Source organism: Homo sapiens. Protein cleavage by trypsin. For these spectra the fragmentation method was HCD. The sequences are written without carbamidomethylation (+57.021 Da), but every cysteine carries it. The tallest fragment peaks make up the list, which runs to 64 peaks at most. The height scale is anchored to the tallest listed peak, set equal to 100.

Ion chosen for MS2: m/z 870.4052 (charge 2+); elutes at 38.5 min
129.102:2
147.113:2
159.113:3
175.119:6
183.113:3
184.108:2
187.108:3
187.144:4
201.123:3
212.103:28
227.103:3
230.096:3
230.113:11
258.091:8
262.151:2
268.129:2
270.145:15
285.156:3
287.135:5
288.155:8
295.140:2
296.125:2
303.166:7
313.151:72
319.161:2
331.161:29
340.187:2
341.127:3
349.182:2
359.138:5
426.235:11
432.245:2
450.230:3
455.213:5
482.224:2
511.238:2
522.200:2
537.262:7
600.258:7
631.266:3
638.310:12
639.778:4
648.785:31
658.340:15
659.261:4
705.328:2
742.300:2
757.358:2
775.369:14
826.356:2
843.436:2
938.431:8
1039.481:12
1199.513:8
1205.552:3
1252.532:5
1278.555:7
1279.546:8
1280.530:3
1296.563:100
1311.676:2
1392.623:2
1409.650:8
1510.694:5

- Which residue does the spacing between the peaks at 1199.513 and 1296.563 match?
  Peak-to-peak difference 97.050; matches proline (P), residue mass 97.053.

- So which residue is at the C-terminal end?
  Arginine, R.

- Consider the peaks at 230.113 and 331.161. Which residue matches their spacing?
  They sit 101.048 apart, and that matches threonine (T) (residue mass 101.048).

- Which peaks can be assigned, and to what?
  175.119 -> y1+, 183.113 -> internal-VT-H2O, 201.123 -> internal-VT, 212.103 -> b2-H2O+, 230.096 -> internal-PC-CO, 230.113 -> b2+, 258.091 -> internal-PC, 262.151 -> y2+, 303.166 -> a3+, 313.151 -> b3-H2O+, 331.161 -> b3+, 341.127 -> internal-PCT-H2O, 349.182 -> y3+, 359.138 -> internal-PCT, 426.235 -> b4-H2O+, 450.230 -> y4+, 511.238 -> y9-H2O++, 522.200 -> internal-PCTY, 537.262 -> y5+, 600.258 -> y10++, 638.310 -> y6+, 639.778 -> y11-H2O++, 648.785 -> y11++, 659.261 -> internal-PCTYH, 705.328 -> y12++, 757.358 -> y7-H2O+, 775.369 -> y7+, 938.431 -> y8+, 1039.481 -> y9+, 1199.513 -> y10+, 1278.555 -> y11-H2O+, 1279.546 -> y11-NH3+, 1296.563 -> y11+, 1392.623 -> y12-NH3+, 1409.650 -> y12+, 1510.694 -> y13+

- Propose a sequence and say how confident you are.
  1. (+43.01)-SVTLPCTYHTSTSSR - 0.99

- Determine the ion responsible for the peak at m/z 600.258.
  Assignment for m/z 600.258: y10++, i.e. the last 10 residues (CTYHTSTSSR), charge 2+.

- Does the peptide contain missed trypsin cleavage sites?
  Missed cleavages: none.